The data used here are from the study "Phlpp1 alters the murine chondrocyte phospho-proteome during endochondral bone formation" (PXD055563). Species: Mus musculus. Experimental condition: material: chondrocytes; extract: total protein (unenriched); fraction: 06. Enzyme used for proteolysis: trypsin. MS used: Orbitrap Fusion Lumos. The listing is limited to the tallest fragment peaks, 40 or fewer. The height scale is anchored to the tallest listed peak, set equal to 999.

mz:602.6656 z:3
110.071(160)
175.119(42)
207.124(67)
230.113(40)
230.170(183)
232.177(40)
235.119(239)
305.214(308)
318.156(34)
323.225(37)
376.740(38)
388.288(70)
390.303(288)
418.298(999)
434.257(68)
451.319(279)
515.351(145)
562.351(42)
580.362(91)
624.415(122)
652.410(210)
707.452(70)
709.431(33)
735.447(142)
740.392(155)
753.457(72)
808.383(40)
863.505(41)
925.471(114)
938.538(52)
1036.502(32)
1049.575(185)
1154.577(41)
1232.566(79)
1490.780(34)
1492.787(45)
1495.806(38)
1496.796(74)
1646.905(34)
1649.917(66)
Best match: (+304.21)-IPHTQGQC(+57.02)EK(+304.21) (0.99)
Modifications: a TMTpro tag on the N-terminus, carbamidomethylation on C8 and a TMTpro tag on K10 | Formula: C65[13C]14H130N18[15N]4O23S | Calculated mass: 1804.9751 Da | Bonds covered: 9 of 9
Matched peaks:
110.071(160) (imm(H))
175.119(42) (none)
207.124(67) (internal PH-CO)
230.113(40) (internal TQ)
230.170(183) (none)
232.177(40) (none)
235.119(239) (internal PH)
305.214(308) (tag ion)
318.156(34) (none)
323.225(37) (none)
376.740(38) (none)
388.288(70) (none)
390.303(288) (a1)
418.298(999) (b1)
434.257(68) (none)
451.319(279) (y1)
515.351(145) (b2)
562.351(42) (y2-H2O)
580.362(91) (y2)
624.415(122) (a3)
652.410(210) (b3)
707.452(70) (none)
709.431(33) (none)
735.447(142) (b4-H2O)
740.392(155) (y3)
753.457(72) (b4)
808.383(40) (none)
863.505(41) (b5-H2O)
925.471(114) (y5)
938.538(52) (b6)
1036.502(32) (y6-NH3)
1049.575(185) (b7-NH3)
1154.577(41) (y7)
1232.566(79) (none)
1490.780(34) (none)
1492.787(45) (none)
1495.806(38) (none)
1496.796(74) (none)
1646.905(34) (none)
1649.917(66) (none)